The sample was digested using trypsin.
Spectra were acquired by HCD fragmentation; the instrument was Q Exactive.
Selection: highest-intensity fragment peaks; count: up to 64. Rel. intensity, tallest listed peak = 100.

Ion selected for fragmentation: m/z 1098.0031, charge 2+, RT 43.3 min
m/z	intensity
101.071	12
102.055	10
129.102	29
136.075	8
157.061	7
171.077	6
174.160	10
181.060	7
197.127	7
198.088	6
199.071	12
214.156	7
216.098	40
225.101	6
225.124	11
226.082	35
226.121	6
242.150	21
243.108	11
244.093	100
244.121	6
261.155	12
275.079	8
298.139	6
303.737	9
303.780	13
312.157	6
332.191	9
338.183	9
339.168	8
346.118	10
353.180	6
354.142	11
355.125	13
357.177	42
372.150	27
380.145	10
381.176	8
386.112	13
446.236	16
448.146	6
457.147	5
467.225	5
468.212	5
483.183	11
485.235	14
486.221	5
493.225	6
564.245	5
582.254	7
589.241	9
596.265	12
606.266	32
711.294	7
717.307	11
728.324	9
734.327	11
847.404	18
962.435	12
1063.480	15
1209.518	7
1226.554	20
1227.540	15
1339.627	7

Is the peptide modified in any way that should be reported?
Yes. On the peptide: carbamidomethylation on C14.

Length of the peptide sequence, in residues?
18 residues in total.

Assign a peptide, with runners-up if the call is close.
{"NEIQNEQIYTDLQC(+57.02)NANK": 0.99}

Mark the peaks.
244.093 -> b2, 357.177 -> b3, 216.098 -> a2, 226.082 -> b2-H2O, 606.266 -> y5, 129.102 -> y1-H2O, 372.150 -> QNE internal, 242.150 -> IQ internal, 1226.554 -> y10, 847.404 -> y7, 446.236 -> y4, 1063.480 -> y9, 485.235 -> b4, 101.071 -> imm(Q), 261.155 -> y2, 962.435 -> y8, 734.327 -> y6, 717.307 -> y6-NH3, 243.108 -> QN internal, 354.142 -> QNE-H2O internal, 380.145 -> YTD internal, 346.118 -> C(+57.02)NA internal, 102.055 -> imm(E), 332.191 -> y3, 589.241 -> y5-NH3, 728.324 -> b6, 136.075 -> imm(Y), 339.168 -> b3-H2O, 275.079 -> C(+57.02)N internal, 1209.518 -> y10-NH3, 582.254 -> b5-NH3, 711.294 -> b6-NH3, 1339.627 -> y11, 214.156 -> IQ-CO internal, 493.225 -> IYTD internal, 467.225 -> b4-H2O, 468.212 -> b4-NH3

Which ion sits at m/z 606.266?
The peak at m/z 606.266 is y5: the last 5 residues (CNANK), charge 1+.

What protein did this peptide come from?
LP08340p (A9UNH0), residues 621 to 638; it is shared, with other genes numbering 2.

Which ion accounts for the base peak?
That peak, m/z 244.093, is b2: the first 2 residues (NE), charge 1+.